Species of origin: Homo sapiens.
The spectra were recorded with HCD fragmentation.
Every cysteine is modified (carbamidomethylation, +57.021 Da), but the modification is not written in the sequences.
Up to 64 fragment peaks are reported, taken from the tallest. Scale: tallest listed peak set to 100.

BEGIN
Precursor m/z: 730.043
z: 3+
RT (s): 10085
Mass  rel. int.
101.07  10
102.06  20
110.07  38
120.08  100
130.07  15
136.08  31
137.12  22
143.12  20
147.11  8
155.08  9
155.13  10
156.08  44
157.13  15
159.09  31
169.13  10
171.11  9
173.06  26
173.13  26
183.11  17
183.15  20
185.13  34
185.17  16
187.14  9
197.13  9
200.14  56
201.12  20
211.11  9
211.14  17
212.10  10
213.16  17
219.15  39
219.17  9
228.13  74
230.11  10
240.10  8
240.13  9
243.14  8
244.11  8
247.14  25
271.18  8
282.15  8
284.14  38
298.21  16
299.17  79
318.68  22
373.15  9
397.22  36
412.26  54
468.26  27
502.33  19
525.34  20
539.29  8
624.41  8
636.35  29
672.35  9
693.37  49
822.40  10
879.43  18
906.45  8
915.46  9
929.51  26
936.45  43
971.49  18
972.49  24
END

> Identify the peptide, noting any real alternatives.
{"NLALLVGWEQQGGEGPAALGAH": 0.99}

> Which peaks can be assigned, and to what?
imm. Q 101.07
imm. E 102.06
imm. H 110.07
internal LG-CO 143.12
internal GP 155.08
y1 156.08
internal LA-CO 157.13
imm. W 159.09
internal LG 171.11
internal LA 185.13
internal LV-CO 185.17
a2 200.14
b2-NH3 211.11
internal LV 213.16
b2 228.13
internal PAA 240.13
internal GW 244.11
a3 271.18
b3-NH3 282.15
y3 284.14
internal LAL 298.21
b3 299.17
y7++ 318.68
internal GWE 373.15
y4 397.22
b4 412.26
y5 468.26
b5 525.34
y6 539.29
b6 624.41
y7 636.35
y8 693.37
y10 879.43
y11 936.45
y20-NH3++ 972.49

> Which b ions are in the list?
b2, b3, b4, b5 and b6.

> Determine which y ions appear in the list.
y1, y3, y4, y5, y6, y7, y8, y10 and y11.

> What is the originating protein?
Integrator complex subunit 5 (INTS5, Q6P9B9), residues 577 to 598.